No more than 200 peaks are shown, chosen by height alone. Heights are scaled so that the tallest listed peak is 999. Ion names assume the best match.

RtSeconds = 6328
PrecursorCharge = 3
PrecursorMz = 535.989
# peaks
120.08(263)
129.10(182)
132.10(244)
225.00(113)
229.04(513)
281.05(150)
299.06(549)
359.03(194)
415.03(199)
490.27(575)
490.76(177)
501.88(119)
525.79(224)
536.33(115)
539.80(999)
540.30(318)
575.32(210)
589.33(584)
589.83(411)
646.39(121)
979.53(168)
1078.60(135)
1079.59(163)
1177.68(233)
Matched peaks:
132.10 y1
979.53 b9
490.27 b9^2
1078.60 b10
539.80 b10^2
1177.68 b11
589.33 b11^2
540.30 b10^2 M+1
589.83 b11^2 M+1
Assignment: KALTGHLEEVVLALL
Confidence in the match: 90%
Modified residues: none | Formula: C74H128N18O21 | Calculated mass: 1604.9501 Da | Bond coverage: 4 of 14 | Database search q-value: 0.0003 | Protein: Annexin A1 (ANXA1, P04083) | Position in protein: 98-112 | Observed mass: 1604.945 Da

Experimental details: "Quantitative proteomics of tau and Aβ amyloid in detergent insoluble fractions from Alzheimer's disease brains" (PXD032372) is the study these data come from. Organism of origin: Homo sapiens. The sample: material: frontal cortex; clinical group: Alzheimer's disease. Peptides were produced with Lys-N as the protease. Mass spectrometer: Orbitrap Eclipse. Fragmentation method: HCD.